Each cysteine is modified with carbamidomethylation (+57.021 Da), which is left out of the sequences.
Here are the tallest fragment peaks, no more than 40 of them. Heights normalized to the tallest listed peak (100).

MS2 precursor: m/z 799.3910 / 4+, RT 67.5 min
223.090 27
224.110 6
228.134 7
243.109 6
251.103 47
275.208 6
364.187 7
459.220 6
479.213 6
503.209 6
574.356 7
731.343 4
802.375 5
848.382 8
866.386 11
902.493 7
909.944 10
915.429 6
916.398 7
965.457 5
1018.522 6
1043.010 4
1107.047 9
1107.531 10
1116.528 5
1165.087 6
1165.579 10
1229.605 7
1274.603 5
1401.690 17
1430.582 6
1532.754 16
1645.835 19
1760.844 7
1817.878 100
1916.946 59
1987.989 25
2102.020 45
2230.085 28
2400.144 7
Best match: SYIDSATGAVQNAVGN[Deamidated]IMGNRGDQAEGELKK (prob. 90%)
PTMs: deamidation on N16 | Elemental formula: C132H216N40O50S | Monoisotopic mass: 3193.5310 Da | Cleavages seen: 15 of 30 | Organism: Sordaria macrospora | Order not shown by the fragments: S1-Y2, S5-A9, M18-D23, Q24-E26, G27-L29
Peak identities:
  1817.878 y17
  1916.946 y18
  251.103 b2
  2102.020 y20
  2230.085 y21
  1987.989 y19
  1645.835 y15
  1532.754 y14
  866.386 b9
  1165.579 y22++ 13C
  848.382 b9-H2O
  364.187 b3
  1760.844 y16
  228.134 internal-VQ
  574.356 y5
  902.493 y8
  275.208 y2
  479.213 b4
  243.109 internal-QN
  1165.087 y22++
  965.457 b10
  1043.010 y20-NH3++

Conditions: In terms of species, the sample is from Sordaria macrospora. The proteins underwent trypsin digestion.